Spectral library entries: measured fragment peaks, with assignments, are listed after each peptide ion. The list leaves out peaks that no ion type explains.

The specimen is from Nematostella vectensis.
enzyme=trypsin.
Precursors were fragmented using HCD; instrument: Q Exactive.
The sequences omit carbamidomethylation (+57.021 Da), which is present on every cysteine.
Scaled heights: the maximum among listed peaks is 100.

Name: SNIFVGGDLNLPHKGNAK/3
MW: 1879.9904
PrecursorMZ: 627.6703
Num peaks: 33
130.086 4 y1-NH3+
147.112 6 y1+
174.087 5 a2+
185.056 10 b2-NH3+
200.139 4 y2-H2O+
202.082 100 b2+
218.150 7 y2+
219.149 16 int FV-CO
228.134 5 int NI
230.077 4 int GGD
233.165 7 int IF-CO
247.143 4 int FV
261.160 7 int IF
287.172 7 a3+
315.166 33 b3+
343.162 5 int DLN
363.212 4 int PHK
389.214 12 y4+
462.232 7 b4+
517.310 9 y5+
546.320 6 y10++
605.316 6 int PHKGNA
632.346 6 y12++
652.342 7 y13-NH3++
654.372 5 y6+
660.854 37 y13++
701.390 9 y14-H2O++
701.878 5 y14-NH3++
710.388 29 y14++
751.420 50 y7+
783.922 20 y15++
978.548 9 y9+
1320.707 8 y13+
Est. probability: 0.99